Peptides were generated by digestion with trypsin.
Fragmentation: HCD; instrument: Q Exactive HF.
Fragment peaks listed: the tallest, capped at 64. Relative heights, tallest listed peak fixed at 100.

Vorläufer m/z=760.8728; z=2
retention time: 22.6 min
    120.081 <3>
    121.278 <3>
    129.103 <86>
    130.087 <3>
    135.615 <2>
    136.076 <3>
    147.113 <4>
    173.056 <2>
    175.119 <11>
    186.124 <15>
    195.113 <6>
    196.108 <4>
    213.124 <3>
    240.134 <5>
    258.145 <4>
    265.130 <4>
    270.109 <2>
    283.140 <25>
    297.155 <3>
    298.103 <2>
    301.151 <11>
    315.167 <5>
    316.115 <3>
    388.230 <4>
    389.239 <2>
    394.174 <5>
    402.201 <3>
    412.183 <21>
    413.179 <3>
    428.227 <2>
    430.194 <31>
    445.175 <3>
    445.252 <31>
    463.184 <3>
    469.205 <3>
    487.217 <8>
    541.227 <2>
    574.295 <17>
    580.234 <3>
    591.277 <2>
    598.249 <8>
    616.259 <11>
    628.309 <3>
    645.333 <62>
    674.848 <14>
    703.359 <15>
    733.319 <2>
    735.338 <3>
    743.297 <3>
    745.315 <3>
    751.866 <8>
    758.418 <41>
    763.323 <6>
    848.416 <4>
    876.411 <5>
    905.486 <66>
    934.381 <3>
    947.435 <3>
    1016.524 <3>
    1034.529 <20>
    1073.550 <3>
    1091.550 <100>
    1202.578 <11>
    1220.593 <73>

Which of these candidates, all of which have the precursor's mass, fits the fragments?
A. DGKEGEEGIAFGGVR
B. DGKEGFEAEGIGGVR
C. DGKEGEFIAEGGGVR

C

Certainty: very high, 99%
Interpreted peaks:
120.08 → Imm-F
173.06 → b2
175.12 → y1
186.12 → GK internal
240.13 → KE-18 internal
258.15 → KE internal
283.14 → b3-18
297.16 → GKE-18 internal
298.10 → EGE-18 internal
301.15 → b3
315.17 → GKE internal
316.12 → EGE internal
388.23 → y4
402.20 → a4
412.18 → b4-18
428.23 → y5-17
430.19 → b4
445.25 → y5
463.18 → EGEF internal
469.21 → b5-18
487.22 → b5
574.30 → y6
598.25 → b6-18
616.26 → b6
628.31 → y7-17
645.33 → y7
674.85 → y13^2
703.36 → y14^2
745.32 → b7-18
751.87 → prec-18^2
758.42 → y8
763.32 → b7
848.42 → a8
876.41 → b8
905.49 → y9
1016.52 → y10-18
1034.53 → y10
1091.55 → y11
1202.58 → y12-18
1220.59 → y12